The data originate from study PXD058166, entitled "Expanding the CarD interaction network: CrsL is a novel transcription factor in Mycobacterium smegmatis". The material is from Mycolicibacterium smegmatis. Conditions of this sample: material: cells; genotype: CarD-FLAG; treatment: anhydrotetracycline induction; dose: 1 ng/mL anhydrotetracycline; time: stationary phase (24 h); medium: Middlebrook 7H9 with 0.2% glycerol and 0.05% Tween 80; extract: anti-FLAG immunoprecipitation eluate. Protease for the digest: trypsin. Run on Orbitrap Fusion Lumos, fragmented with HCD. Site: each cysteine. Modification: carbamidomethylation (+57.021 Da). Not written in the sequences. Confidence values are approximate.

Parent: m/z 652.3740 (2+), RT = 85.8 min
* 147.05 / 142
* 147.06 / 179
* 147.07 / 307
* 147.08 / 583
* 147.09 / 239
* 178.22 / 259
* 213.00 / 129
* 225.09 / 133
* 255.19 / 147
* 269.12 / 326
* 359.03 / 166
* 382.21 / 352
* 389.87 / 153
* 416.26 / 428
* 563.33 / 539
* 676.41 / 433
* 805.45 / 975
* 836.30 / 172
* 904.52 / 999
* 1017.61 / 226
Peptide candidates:
* AGGTLVELFGLAR, 0.99
Modified residues: none | Error: +3.0 ppm | Bond coverage: 6 of 12 | From protein: DNA-directed RNA polymerase subunit alpha (rpoA, A0QSL8) | Location: 211-223 | Order not fixed by the main ion series: A1-T4, G10-R13
Ion assignments:
904.52	y8
805.45	y7
563.33	y5
676.41	y6
416.26	y4
382.21	b5-H2O
269.12	b4-H2O
1017.61	y9